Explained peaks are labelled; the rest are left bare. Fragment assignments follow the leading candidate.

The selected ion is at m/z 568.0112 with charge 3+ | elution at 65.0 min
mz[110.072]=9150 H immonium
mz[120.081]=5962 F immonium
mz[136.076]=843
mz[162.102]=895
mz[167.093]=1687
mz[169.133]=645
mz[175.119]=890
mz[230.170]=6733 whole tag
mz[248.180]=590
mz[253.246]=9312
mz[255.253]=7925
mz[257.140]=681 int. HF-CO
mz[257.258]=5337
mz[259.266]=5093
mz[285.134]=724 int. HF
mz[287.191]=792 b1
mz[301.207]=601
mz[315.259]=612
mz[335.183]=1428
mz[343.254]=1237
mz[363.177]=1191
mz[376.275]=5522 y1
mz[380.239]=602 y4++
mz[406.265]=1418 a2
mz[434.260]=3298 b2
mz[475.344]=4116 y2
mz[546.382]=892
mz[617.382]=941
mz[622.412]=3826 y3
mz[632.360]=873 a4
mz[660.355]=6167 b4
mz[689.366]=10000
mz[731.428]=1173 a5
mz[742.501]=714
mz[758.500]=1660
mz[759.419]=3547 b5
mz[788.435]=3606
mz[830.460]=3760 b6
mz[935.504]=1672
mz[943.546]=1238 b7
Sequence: [TMT6plex]-GFPEVALHFVK[TMT6plex] 99%
Modifications: a TMT 6/10/11-plex tag on the N-terminus and a TMT 6/10/11-plex tag on K11 | Calculated mass: 1701.0020 Da | Mass error: +5.8 ppm | Share of listed intensity explained: 51% | Measured neutral mass: 1701.012 Da | Order not shown by the fragments: P3-E4

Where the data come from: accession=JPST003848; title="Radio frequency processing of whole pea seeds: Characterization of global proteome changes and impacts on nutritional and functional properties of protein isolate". Sample: Lathyrus oleraceus subsp. oleraceus. Conditions of this sample: material: seed protein isolate. Digestion of the proteins employed trypsin. These spectra were measured on Q Exactive.